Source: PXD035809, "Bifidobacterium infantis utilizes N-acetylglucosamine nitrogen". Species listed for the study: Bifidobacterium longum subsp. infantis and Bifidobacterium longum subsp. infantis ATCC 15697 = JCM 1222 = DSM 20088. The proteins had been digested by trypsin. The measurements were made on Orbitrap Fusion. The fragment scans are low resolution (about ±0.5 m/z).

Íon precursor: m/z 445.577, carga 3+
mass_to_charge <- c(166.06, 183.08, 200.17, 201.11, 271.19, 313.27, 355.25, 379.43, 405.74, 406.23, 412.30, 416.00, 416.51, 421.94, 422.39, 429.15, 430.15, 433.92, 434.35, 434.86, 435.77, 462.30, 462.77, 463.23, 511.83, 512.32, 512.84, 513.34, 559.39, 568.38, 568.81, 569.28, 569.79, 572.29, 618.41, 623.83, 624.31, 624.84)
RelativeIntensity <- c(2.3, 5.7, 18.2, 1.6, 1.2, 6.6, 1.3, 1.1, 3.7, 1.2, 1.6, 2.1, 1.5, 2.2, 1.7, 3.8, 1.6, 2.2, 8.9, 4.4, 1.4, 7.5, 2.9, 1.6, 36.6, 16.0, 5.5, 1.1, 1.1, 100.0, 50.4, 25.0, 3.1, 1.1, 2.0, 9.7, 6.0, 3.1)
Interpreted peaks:
y7²⁺ 405.74
y8²⁺ +L 462.30
y9²⁺ +V 511.83
y10²⁺ +I 568.38
b2 +AQ 200.17
b3 +I 313.27
b2-NH3 183.08
y11-NH3²⁺ or y11-H2O²⁺ 623.83
Peptide candidates:
  AQIVLTHEGNPR (confident, 99%)
PTMs: none; Elemental formula: C57H95N19O18; Theoretical neutral mass: 1333.7102 Da; Bond coverage: 4 of 11; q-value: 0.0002; Protein: Ribosome hibernation promoting factor (hpf, B7GQH0); Position in protein: 37-48; Neutral mass: 1333.709 Da; Order not shown by the fragments: A1-Q2, T6-R12